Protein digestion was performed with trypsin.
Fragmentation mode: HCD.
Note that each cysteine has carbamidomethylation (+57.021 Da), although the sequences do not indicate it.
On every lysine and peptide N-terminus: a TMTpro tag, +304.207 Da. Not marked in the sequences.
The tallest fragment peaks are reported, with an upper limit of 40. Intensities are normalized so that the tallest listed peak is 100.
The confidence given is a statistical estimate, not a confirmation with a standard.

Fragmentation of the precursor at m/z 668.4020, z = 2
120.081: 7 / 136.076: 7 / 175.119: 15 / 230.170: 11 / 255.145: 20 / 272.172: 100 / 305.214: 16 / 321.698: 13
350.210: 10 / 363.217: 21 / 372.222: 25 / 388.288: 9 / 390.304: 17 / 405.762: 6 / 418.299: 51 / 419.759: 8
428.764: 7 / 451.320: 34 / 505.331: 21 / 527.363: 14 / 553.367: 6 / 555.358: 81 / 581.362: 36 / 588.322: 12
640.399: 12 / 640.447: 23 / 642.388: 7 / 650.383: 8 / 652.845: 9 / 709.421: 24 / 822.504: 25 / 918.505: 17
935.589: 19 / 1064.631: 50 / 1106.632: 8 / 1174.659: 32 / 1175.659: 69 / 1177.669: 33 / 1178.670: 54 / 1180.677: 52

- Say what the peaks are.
  - y1 +R, 175.119
- y2 +P, 272.172
- y7, 918.505
- b1 +L, 418.299
- b2 +Y, 581.362
- b3 +Q, 709.421
- b4 +L, 822.504
- b5 +L, 935.589
- b6 +E, 1064.631
- y2-NH3, 255.145
- a1, 390.304
- a2, 553.367
- imm. Y, 136.076
- tag ion, 305.214

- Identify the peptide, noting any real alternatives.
  1) LYQLLEPR (prob. 99%)

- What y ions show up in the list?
  y1, y2 and y7.

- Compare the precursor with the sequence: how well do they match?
  Calculation gives m/z 668.4014, hence an error of +0.9 ppm.